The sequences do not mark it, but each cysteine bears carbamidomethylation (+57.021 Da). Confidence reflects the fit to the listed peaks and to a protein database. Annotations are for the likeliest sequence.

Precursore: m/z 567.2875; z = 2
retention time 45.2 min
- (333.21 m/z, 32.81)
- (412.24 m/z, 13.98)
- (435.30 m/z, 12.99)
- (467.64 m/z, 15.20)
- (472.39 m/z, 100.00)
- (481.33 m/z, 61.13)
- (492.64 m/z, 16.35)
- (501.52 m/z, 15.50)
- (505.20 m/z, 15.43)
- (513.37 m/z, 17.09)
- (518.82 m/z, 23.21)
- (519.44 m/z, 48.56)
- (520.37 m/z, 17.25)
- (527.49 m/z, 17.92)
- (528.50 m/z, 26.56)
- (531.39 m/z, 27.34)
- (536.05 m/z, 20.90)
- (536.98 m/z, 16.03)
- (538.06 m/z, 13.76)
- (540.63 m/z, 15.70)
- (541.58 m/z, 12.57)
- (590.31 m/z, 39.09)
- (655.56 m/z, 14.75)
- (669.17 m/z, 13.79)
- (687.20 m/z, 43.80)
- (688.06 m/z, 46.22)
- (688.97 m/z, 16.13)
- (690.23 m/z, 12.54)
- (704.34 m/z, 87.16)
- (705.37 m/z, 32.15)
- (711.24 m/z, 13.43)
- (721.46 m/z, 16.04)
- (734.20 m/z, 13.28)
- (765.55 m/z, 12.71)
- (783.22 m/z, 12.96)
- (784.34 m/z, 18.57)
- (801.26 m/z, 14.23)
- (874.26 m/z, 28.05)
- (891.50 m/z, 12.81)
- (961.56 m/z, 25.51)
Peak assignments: 704.34 y(6) | 481.33 y(9)^2 | 519.44 y(4) | 590.31 y(5) | 333.21 y(3) | 705.37 y(6) isotope | 961.56 y(9) | 784.34 b(8)-17 | 520.37 y(4) isotope | 801.26 b(8) | 412.24 b(5)-18
Leading candidate: ATSGINAWGTR (0.99)
Mods: none | Formula: C48H76N16O16 | Precursor error: -1.8 ppm | Intensity explained: 39% | Cleavages seen: 5 of 10 | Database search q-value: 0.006 | Precursor neutral mass: 1132.560 Da

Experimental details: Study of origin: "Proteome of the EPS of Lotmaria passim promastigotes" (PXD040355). The study characterises the protein composition of extracellular polymeric substances (EPS) with extracellular vesicles secreted by promastigotes of the honeybee trypanosomatid parasite Lotmaria passim. EPS from late-log cultures was collected by ultracentrifugation and profiled by LC-MS/MS, and the protein list was compared with published vesicle proteomes of other trypanosomatids. The sample: organism: Lotmaria passim; material: extracellular polymeric substances with extracellular vesicles from promastigotes; time: late-log phase; extract: 100,000 x g ultracentrifugation pellet, in-gel trypsin digest. Digestion was done with trypsin. Spectra from LTQ Orbitrap Velos, fragmentation method CID. Fragment tolerance: 0.5 m/z.